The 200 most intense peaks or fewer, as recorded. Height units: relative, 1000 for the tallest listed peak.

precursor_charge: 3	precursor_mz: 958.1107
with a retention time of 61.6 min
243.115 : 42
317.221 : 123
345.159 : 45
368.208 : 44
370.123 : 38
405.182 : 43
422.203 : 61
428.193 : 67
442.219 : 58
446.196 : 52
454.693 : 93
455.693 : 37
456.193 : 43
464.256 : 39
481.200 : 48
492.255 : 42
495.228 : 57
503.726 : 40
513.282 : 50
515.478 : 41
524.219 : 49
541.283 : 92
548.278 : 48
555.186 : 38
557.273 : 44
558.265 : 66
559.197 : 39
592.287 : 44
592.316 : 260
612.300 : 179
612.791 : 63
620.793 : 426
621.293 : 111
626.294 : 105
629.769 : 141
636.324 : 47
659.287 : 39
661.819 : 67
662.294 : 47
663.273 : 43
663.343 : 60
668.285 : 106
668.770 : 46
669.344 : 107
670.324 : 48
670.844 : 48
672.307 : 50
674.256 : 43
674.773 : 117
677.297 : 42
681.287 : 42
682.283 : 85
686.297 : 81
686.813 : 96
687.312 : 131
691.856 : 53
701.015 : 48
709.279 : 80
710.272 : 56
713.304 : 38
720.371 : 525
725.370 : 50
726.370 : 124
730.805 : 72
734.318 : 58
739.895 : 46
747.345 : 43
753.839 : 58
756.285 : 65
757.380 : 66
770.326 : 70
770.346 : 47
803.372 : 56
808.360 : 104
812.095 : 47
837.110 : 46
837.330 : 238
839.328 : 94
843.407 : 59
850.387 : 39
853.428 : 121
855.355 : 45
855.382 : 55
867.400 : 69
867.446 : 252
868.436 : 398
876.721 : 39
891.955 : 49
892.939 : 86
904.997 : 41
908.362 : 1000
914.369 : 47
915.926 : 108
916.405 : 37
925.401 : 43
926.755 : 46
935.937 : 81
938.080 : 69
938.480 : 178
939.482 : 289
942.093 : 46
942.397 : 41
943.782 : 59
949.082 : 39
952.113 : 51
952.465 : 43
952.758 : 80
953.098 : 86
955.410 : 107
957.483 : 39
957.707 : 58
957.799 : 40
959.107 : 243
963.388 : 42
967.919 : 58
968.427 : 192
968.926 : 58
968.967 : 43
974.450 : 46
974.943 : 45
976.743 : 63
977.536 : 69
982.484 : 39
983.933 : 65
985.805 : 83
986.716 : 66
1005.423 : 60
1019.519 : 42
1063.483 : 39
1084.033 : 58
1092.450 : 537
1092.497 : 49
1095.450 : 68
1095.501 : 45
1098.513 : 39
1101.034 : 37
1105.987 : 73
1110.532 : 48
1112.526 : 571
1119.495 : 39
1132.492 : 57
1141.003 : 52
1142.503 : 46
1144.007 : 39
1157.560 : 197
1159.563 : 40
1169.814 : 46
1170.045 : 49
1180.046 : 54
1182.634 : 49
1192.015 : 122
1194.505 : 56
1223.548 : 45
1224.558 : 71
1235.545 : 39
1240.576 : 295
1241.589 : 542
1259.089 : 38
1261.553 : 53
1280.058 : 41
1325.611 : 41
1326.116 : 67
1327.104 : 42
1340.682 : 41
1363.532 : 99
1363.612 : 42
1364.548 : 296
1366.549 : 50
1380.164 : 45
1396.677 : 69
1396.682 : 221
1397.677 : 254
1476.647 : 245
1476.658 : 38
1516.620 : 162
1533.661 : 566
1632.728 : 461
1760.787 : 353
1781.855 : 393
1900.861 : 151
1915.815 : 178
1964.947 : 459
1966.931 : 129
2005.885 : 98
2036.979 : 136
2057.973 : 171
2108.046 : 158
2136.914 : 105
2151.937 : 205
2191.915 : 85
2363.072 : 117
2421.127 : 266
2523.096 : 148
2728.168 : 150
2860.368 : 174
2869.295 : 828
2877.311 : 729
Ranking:
1. HQGPC(+71.04)DQAPSPC(+71.04)LGVQC(+71.04)AFGATC(+71.04)AVK, almost certain
Chemical formula: C120H190N36O38S4; Calculated mass: 2871.2925 Da; Mass error: +6.2 ppm; Explained intensity: 38%; Cleavages seen: 17 of 25; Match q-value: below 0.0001; Source protein: Agrin (AGRN, O00468); Neutral mass: 2871.310 Da
Ion assignments: 908.362 = b8, 1112.526 = y10, 1533.661 = b14, 1092.450 = b10, 720.371 = y7, 1632.728 = b15, 1964.947 = y18, 620.793 = y11++, 1760.787 = b16, 1240.576 = y11, 592.316 = y5, 867.446 = y8, 1476.647 = b13, 837.330 = b7, 938.480 = y9, 1516.620 = b14-NH3, 317.221 = y3, 621.293 = y11++ 13C, 669.344 = int(PC(+71.04)LGVQ), 626.294 = int(PSPC(+71.04)LG), 808.360 = b15-NH3++, 1363.532 = b12, 2005.885 = b18, 454.693 = b8++, 541.283 = int(PC(+71.04)LGV), 2191.915 = b20-H2O, 682.283 = b12++, 709.279 = b6, 1396.677 = y13, 661.819 = y12-NH3++, 1005.423 = b9, 663.343 = y6, 967.919 = b17++, 1132.492 = b21-NH3++, 1141.003 = b21++, 952.113 = precursor-H2O+++, 670.324 = y12++, 974.450 = y18-NH3++, 974.943 = y18-NH3++ 13C, 1095.501 = y10-NH3, 1223.548 = y11-NH3, 345.159 = int(C(+71.04)LG), 456.193 = int(PSPC(+71.04)), 1363.612 = b25++

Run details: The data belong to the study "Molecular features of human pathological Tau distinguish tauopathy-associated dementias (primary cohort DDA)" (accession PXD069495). The sample analysed here came from Homo sapiens. Conditions of this sample: material: cerebral cortex; clinical group: Alzheimer disease; extract: sarkosyl-insoluble fraction. Protein digestion was performed with trypsin. The measurements were made on timsTOF Pro.